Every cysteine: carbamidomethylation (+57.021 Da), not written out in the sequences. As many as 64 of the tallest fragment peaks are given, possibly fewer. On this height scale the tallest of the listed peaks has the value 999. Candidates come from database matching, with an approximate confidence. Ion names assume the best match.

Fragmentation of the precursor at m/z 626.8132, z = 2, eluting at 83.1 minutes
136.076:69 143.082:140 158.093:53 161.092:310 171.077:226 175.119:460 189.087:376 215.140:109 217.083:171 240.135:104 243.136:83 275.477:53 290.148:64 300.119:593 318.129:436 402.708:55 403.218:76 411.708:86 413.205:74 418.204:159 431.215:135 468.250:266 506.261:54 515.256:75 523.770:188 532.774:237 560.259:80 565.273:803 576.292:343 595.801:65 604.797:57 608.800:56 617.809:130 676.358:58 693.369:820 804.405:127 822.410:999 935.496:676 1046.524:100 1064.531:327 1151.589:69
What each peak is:
| m/z | ion |
|---|---|
| 175.119 | y1 |
| 565.273 | y5 |
| 693.369 | y6 |
| 822.410 | y7 |
| 411.708 | y7++ |
| 935.496 | y8 |
| 468.250 | y8++ |
| 1064.531 | y9 |
| 532.774 | y9++ |
| 1151.589 | y10 |
| 576.292 | y10++ |
| 189.087 | b2 |
| 318.129 | b3 |
| 431.215 | b4 |
| 560.259 | b5 |
| 418.204 | b7++ |
| 158.093 | y1-NH3 |
| 676.358 | y6-NH3 |
| 804.405 | y7-H2O |
| 402.708 | y7-H2O++ |
| 1046.524 | y9-H2O |
| 523.770 | y9-H2O++ |
| 171.077 | b2-H2O |
| 300.119 | b3-H2O |
| 413.205 | b4-H2O |
| 161.092 | a2 |
| 403.218 | a4 |
| 617.809 | prec-H2O++ |
| 143.082 | int(AA) |
| 217.083 | int(SE) |
Best hit: TSEIEKM[Oxidation]TAAR
Chance of being right: 0.75

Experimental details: Species sampled: Homo sapiens. The peptides result from digestion with trypsin. Fragment spectra were generated by HCD and measured on Orbitrap Exploris 480.